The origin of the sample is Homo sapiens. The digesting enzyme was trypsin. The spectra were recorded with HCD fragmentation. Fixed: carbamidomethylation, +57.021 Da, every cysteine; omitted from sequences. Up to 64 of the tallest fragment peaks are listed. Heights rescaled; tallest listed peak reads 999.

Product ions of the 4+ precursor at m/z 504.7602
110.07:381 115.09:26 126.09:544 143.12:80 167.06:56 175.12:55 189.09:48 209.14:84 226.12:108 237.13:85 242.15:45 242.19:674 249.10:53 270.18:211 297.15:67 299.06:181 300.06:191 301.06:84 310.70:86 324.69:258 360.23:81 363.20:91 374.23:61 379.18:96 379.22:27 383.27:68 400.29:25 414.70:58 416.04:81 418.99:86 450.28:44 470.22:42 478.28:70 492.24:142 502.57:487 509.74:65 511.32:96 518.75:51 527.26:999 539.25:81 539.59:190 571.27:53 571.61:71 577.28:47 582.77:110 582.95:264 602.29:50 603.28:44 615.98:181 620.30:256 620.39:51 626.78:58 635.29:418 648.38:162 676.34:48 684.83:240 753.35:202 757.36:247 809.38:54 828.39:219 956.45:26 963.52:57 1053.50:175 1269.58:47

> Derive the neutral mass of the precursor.
Neutral mass = 4 × (m/z − 1.00728) = 2015.012 Da.

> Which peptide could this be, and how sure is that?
{"[+42.0106]-KVLQHVSEPQAHQESTR": "high, 99%"}

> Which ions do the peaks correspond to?
immonium H	110.07
a1+	143.12
y1+	175.12
int. ST	189.09
int. HV-CO	209.14
int. PQ	226.12
int. HV	237.13
int. LQ	242.15
a2+	242.19
b2+	270.18
int. PQA	297.15
b5++	324.69
y3+	363.20
b6++	374.23
y6++	379.18
b3+	383.27
y7++	414.70
y8-NH3++	470.22
int. VLQH	478.28
y4+	492.24
y13+++	502.57
b4+	511.32
y9++	527.26
y10-H2O++	582.77
y15+++	582.95
y5-H2O+	602.29
y5-NH3+	603.28
y16+++	615.98
y5+	620.30
a5+	620.39
y11-NH3++	626.78
y11++	635.29
b5+	648.38
y12++	684.83
y13++	753.35
y6+	757.36
y7+	828.39
y8+	956.45
b8+	963.52
y9+	1053.50
y11+	1269.58